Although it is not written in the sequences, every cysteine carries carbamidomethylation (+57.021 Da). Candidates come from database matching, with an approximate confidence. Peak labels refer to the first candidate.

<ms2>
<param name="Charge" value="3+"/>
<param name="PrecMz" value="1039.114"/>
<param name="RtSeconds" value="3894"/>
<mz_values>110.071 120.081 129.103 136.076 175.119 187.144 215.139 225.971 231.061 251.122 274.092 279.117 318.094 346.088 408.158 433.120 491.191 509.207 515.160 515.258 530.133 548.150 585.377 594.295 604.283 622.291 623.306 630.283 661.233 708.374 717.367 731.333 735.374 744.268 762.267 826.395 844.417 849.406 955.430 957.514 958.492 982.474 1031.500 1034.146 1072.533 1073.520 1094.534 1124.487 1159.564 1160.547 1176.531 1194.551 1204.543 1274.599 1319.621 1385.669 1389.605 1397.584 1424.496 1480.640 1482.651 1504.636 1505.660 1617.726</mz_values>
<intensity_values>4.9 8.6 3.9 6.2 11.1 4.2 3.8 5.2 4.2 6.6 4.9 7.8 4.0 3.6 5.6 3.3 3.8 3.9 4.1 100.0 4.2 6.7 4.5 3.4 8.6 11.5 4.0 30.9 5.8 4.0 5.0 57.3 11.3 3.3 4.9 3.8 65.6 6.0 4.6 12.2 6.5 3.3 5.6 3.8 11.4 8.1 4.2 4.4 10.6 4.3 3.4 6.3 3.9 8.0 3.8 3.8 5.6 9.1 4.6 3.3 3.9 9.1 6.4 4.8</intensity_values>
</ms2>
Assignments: {"120.081": "imm(F)", "175.119": "y1+", "187.144": "internal-TL-CO", "215.139": "internal-TL", "231.061": "internal-DD", "251.122": "a2+", "279.117": "b2+", "318.094": "internal-DDS", "346.088": "internal-DDD", "408.158": "b3+", "433.120": "internal-DDDS", "491.191": "b4-H2O+", "509.207": "b4+", "515.258": "y4+", "594.295": "a5+", "604.283": "b5-H2O+", "622.291": "b5+", "630.283": "y5+", "717.367": "b6-H2O+", "731.333": "y6+", "735.374": "b6+", "826.395": "y7-H2O+", "844.417": "y7+", "849.406": "b7+", "957.514": "y8+", "1072.533": "y9+", "1124.487": "b9+", "1159.564": "y10+", "1274.599": "y11+", "1389.605": "y12+", "1397.584": "b12+", "1504.636": "y13+", "1617.726": "y14+"}
Best candidate: FMETLLNDCSGETLDDDSDILTDPNER
Estimated confidence: 0.99
Modifications: only the fixed ones; Elemental formula: C127H199N33O54S2; Explained intensity: 75%; Cleavages seen: 20 of 26; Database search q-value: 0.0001; Observed mass: 3114.320 Da; Stretches of unproven order: F1-M2, D8-C9, S10-E12, P24-E26

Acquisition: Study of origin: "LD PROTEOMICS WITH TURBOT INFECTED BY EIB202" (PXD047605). Sample origin: Scophthalmus maximus. Recorded for this sample: material: liver lipid droplets; time: 48 hours post-injection; treatment: PBS injection (control). The protease here was trypsin. Fragmentation: HCD; instrument: Q Exactive HF.